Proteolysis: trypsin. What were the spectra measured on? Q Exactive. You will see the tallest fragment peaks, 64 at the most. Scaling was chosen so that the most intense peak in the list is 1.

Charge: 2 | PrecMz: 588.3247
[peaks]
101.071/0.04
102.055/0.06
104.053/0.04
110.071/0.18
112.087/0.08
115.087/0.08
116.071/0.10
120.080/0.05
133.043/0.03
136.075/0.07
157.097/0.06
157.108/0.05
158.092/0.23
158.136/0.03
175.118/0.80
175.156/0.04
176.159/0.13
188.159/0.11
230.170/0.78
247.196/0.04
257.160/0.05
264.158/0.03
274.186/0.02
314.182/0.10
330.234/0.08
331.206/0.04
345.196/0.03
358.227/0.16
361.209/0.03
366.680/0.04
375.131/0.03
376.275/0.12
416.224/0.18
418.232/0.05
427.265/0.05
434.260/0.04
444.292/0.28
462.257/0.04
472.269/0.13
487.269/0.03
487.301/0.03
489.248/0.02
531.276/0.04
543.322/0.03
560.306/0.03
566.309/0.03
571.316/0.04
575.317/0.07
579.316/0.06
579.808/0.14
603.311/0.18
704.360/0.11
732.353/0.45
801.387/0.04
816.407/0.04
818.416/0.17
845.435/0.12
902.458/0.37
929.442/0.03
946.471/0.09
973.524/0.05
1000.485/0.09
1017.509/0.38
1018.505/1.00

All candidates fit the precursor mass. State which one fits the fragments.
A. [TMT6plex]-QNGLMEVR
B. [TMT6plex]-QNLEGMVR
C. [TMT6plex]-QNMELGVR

Answer: C ([TMT6plex]-QNMELGVR).

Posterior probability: 99%
Interpreted peaks:
y1: 175.12
y2: 274.19
y3: 331.21
y4: 444.29
y7: 818.42
b1: 358.23
b2: 472.27
b3: 603.31
b4: 732.35
b5: 845.44
b6: 902.46
y1-H2O: 157.11
y1-NH3: 158.09
y2-NH3: 257.16
y3-NH3: 314.18
y4-NH3: 427.27
y7-NH3: 801.39
a1: 330.23
a3: 575.32
a4: 704.36
prec-H2O(2+): 579.32
prec-NH3(2+): 579.81
internal GV: 157.10
internal NME: 375.13
imm Q: 101.07
imm E: 102.06
imm M: 104.05
imm R-NH3: 112.09
intact tag: 230.17